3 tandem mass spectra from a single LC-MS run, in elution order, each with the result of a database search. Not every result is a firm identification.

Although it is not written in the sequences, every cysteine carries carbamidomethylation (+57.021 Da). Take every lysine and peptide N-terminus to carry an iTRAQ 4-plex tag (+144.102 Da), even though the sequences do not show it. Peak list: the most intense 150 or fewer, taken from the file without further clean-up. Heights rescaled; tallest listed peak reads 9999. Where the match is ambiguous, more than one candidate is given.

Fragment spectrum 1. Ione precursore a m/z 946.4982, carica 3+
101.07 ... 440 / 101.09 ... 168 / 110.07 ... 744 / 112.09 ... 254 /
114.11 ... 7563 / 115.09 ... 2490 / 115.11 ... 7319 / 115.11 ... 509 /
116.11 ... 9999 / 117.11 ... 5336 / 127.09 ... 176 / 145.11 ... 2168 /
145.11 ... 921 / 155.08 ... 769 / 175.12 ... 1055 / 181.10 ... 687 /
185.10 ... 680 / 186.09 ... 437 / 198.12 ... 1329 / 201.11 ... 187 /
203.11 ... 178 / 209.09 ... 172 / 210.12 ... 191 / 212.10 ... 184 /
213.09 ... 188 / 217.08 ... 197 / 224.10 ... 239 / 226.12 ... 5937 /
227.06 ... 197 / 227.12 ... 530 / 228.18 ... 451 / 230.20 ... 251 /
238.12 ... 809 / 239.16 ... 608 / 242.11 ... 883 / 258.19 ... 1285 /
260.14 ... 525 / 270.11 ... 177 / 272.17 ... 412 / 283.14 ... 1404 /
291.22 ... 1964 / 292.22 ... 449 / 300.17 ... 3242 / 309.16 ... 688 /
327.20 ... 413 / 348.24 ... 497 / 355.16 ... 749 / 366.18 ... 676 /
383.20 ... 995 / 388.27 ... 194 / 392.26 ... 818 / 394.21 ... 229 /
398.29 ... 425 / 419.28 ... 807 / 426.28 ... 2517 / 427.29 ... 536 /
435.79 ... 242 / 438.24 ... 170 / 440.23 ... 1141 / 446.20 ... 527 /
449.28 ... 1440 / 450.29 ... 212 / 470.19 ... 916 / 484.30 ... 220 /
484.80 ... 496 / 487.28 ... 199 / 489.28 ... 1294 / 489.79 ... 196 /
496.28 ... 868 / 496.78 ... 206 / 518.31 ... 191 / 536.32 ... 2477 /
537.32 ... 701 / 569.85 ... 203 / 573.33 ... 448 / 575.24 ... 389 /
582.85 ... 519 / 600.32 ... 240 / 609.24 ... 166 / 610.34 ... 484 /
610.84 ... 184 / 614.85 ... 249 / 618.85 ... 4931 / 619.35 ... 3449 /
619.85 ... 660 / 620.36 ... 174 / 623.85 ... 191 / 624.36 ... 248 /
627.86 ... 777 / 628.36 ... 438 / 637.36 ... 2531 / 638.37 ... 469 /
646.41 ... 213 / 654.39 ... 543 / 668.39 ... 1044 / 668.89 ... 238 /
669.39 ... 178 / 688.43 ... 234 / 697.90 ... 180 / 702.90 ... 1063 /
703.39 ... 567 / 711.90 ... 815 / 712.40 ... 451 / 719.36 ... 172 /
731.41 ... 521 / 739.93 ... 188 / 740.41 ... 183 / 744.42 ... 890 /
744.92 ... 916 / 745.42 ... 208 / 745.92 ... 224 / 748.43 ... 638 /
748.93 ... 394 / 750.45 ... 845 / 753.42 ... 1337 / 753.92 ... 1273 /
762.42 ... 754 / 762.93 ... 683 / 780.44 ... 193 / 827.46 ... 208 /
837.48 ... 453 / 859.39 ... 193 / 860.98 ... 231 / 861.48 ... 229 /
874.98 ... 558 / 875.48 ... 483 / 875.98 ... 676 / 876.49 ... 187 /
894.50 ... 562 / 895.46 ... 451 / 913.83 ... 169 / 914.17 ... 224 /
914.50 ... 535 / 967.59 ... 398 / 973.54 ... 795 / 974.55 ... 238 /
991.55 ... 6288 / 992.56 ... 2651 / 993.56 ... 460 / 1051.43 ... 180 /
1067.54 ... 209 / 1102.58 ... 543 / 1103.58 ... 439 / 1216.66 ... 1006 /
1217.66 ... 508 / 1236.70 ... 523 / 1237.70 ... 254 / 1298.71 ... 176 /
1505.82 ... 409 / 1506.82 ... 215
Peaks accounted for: 101.07 Imm-Q, 112.09 Imm-R-NH3, 114.11 reporter ion, 115.11 reporter ion, 115.11 reporter ion, 116.11 reporter ion, 117.11 reporter ion, 145.11 intact tag, 224.10 internal PGS-H2O, 242.11 internal PGS, 260.14 b1, 270.11 internal GPD, 283.14 internal QPG, 291.22 y1, 292.22 y1+i, 392.26 y2, 449.28 y3, 450.29 y3+i, 484.30 b6-H3PO4^2, 487.28 y9-H2O^2, 496.28 y9^2, 496.78 y9^2+i, 518.31 y4-H2O, 536.32 y4, 537.32 y4+i, 600.32 y11-NH3^2, 618.85 b9-H3PO4^2, 619.35 b9-H3PO4^2+i, 619.85 b9-H3PO4^2+2i, 620.36 b9-H3PO4^2+3i, 637.36 y5, 638.37 y5+i, 668.39 b10-H3PO4^2, 668.89 b10-H3PO4^2+i, 669.39 b10-H3PO4^2+2i, 688.43 b3, 711.90 b11-H3PO4^2, 712.40 b11-H3PO4^2+i, 750.45 y6, 762.42 b12-H3PO4^2, 762.93 b12-H3PO4^2+i, 837.48 y7, 874.98 b14-H3PO4^2, 875.48 b14-H3PO4^2+i, 875.98 b14-H3PO4^2+2i, 876.49 b14-H3PO4^2+3i, 894.50 y8, 913.83 prec-H3PO4^3, 914.17 prec-H3PO4^3+i, 914.50 prec-H3PO4^3+2i, 967.59 b6-H3PO4, 973.54 y9-H2O, 974.55 y9-H2O+i, 991.55 y9, 992.56 y9+i, 993.56 y9+2i, 1102.58 y10-NH3, 1103.58 y10-NH3+i, 1216.66 y11, 1217.66 y11+i, 1236.70 b9-H3PO4, 1237.70 b9-H3PO4+i
Peptide: DKRPLS(+79.97)GPDVSTPQPGSLTSGTK, near certain, 98%
Modifications: phosphorylation on S6
Theoretical neutral mass: 2836.4697 Da
Backbone bonds with an ion: 12 of 22

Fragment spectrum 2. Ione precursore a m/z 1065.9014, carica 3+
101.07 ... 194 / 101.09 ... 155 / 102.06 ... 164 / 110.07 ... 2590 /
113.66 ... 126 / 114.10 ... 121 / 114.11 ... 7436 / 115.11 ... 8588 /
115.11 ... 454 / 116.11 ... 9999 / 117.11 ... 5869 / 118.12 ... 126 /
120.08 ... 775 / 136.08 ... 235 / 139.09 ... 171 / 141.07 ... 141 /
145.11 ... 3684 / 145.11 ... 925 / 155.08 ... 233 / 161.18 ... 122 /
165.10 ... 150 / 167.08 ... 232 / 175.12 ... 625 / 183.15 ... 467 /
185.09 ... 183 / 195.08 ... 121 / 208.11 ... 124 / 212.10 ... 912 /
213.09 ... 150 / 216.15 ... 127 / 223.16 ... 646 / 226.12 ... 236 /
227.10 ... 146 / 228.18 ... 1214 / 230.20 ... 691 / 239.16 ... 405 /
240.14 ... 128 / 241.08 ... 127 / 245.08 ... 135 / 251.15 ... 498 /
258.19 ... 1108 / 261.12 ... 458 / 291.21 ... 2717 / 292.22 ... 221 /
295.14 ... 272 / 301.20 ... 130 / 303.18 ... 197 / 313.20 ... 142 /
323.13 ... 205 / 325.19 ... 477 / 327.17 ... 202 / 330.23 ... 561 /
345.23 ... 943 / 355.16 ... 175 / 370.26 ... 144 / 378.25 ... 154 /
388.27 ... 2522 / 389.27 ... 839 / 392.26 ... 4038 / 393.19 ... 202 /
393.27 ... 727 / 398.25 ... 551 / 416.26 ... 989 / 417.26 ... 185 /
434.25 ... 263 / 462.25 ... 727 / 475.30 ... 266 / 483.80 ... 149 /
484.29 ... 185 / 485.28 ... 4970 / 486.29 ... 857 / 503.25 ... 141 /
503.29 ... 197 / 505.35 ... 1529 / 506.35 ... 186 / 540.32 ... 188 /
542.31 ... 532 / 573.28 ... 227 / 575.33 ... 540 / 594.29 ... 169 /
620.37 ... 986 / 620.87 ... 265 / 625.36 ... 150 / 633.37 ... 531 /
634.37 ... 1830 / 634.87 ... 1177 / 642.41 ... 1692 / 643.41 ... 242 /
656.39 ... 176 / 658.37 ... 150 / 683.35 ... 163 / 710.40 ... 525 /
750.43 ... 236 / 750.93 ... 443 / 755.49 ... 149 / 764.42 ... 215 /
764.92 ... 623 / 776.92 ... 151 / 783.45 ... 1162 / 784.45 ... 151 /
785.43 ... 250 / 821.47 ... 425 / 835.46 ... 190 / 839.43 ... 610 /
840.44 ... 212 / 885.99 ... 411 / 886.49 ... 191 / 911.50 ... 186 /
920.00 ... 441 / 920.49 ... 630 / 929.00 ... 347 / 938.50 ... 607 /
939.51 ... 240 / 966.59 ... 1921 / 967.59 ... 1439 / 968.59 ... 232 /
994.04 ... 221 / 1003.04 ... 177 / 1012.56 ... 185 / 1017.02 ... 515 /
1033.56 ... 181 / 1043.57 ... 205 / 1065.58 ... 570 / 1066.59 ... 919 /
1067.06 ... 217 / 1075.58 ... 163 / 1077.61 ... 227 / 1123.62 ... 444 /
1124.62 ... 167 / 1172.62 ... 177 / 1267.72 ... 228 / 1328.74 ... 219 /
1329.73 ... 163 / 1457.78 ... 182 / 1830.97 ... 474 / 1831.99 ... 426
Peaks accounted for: 101.07 Imm-Q, 102.06 Imm-E, 110.07 Imm-H, 114.11 reporter ion, 115.11 reporter ion, 115.11 reporter ion, 116.11 reporter ion, 117.11 reporter ion, 118.12 reporter ion+i, 120.08 Imm-F, 136.08 Imm-Y, 145.11 intact tag, 212.10 internal PN, 223.16 internal LH-CO, 226.12 internal PQ, 230.20 a1, 251.15 internal LH, 258.19 b1, 261.12 internal PY, 291.21 y1, 292.22 y1+i, 313.20 y4-NH3^2, 325.19 internal PNL, 330.23 internal GK, 345.23 b2, 355.16 internal PQE, 370.26 internal KP, 378.25 y5^2, 388.27 a3, 389.27 a3+i, 392.26 y2, 393.27 y2+i, 398.25 b3-H2O, 416.26 b3, 417.26 b3+i, 462.25 internal PNLH, 483.80 y7^2, 485.28 b4-H3PO4, 486.29 b4-H3PO4+i, 503.25 internal PYLE, 505.35 y3, 506.35 y3+i, 575.33 internal PNLHI, 634.37 b10-H3PO4^2, 634.87 b10-H3PO4^2+i, 642.41 y4, 643.41 y4+i, 683.35 b10^2, 710.40 b6-H3PO4, 755.49 y5, 764.42 b12-H3PO4^2, 783.45 internal PQEVGK, 839.43 b7-H3PO4, 840.44 b7-H3PO4+i, 929.00 b15-H3PO4^2, 938.50 b8-H3PO4, 939.51 b8-H3PO4+i, 966.59 y7, 967.59 y7+i, 968.59 y7+2i, 1077.61 y8-NH3, 1267.72 b10-H3PO4, 1328.74 y10, 1457.78 y11, 1830.97 y14, 1831.99 y14+i
Peptide: LSAS(+79.97)PQEVGKPYLESFQPNLHITK, near certain, 99%
Modifications: phosphorylation on S4
Theoretical neutral mass: 3194.6742 Da
Backbone bonds with an ion: 12 of 23

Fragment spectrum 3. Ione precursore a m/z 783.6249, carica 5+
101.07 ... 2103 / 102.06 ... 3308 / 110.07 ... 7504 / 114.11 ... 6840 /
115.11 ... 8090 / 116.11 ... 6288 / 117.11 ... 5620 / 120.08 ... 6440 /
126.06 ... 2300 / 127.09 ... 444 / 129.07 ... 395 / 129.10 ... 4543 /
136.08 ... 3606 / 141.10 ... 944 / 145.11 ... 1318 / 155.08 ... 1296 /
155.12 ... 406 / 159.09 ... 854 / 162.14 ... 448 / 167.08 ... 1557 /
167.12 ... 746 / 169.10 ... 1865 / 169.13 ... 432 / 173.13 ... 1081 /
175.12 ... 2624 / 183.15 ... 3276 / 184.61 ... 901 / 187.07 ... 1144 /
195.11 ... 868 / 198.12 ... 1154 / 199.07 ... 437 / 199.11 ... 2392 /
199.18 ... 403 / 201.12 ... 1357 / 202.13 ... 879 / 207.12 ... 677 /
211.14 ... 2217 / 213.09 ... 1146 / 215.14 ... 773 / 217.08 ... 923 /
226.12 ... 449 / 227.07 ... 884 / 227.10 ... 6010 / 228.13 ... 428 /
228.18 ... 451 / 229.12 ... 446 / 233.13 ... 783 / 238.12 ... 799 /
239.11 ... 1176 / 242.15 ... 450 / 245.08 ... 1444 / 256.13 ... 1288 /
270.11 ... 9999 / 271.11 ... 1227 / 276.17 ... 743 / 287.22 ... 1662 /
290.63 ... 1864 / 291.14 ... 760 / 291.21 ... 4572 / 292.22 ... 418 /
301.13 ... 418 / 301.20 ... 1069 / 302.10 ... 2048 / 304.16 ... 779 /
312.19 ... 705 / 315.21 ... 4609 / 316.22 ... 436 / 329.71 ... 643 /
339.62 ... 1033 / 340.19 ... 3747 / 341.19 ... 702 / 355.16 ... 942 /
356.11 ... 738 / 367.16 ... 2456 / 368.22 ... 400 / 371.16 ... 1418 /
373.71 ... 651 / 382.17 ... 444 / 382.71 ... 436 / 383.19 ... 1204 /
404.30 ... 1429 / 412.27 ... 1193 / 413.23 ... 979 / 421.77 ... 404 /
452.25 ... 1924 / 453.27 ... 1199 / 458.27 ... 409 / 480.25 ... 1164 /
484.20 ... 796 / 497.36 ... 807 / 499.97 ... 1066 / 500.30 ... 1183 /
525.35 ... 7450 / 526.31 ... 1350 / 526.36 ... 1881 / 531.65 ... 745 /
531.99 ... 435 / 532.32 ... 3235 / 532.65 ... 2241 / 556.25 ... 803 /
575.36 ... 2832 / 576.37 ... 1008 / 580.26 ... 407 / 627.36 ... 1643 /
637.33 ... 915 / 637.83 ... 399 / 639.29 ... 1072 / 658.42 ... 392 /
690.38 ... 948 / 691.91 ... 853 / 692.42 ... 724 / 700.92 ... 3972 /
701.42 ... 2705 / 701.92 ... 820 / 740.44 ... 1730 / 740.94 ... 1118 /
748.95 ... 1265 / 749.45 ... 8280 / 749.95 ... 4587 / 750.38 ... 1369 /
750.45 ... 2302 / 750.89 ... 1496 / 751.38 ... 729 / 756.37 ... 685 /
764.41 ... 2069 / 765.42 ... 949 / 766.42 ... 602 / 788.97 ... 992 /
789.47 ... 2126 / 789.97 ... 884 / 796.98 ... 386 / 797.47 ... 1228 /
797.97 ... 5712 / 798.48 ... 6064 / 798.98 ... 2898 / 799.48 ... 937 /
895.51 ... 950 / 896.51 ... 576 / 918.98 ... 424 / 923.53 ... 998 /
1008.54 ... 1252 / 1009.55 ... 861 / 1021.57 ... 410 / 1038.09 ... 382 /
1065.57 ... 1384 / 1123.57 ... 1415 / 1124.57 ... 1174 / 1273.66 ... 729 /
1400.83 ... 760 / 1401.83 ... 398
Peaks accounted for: 102.06 Imm-E, 114.11 reporter ion, 115.11 reporter ion, 116.11 reporter ion, 117.11 reporter ion, 145.11 intact tag, 287.22 a2, 291.21 y1, 292.22 y1+i, 315.21 b2, 316.22 b2+i, 404.30 y2, 412.27 b3, 497.36 a4, 525.35 b4, 526.36 b4+i, 575.36 y4, 576.37 y4+i, 691.91 y10-NH3^2, 692.42 y10-NH3^2+i, 740.44 y11-NH3^2, 740.94 y11-NH3^2+i, 748.95 y11^2, 788.97 y12-NH3^2, 797.47 y12^2, 895.51 b8, 896.51 b8+i, 1065.57 b10-H3PO4
Peptide: GIPLPTGDTS(+79.97)PEPELLPGDPLPPPKEVINGNIK, toss-up, 60% / GIPLPTGDT(+79.97)SPEPELLPGDPLPPPKEVINGNIK, long shot, 20% / GIPLPT(+79.97)GDTSPEPELLPGDPLPPPKEVINGNIK, long shot, 10%

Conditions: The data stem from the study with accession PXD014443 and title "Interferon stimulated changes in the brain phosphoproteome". Sample source (organism): Mus musculus. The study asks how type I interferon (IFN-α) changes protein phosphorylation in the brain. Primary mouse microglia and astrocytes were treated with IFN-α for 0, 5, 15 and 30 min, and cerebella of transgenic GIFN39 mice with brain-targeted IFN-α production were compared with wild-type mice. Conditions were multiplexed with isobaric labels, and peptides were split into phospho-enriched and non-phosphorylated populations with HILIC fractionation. Urea/thiourea lysis, reduction/alkylation, trypsin digestion, 4-plex iTRAQ labelling, phosphopeptide enrichment into single, multi and non-phosphorylated pools, offline HILIC fractionation (10 fractions), DDA on Q Exactive Plus. Recorded for this sample: material: primary astrocytes; extract: singly phosphorylated peptides; fraction: 2. The digestion used trypsin.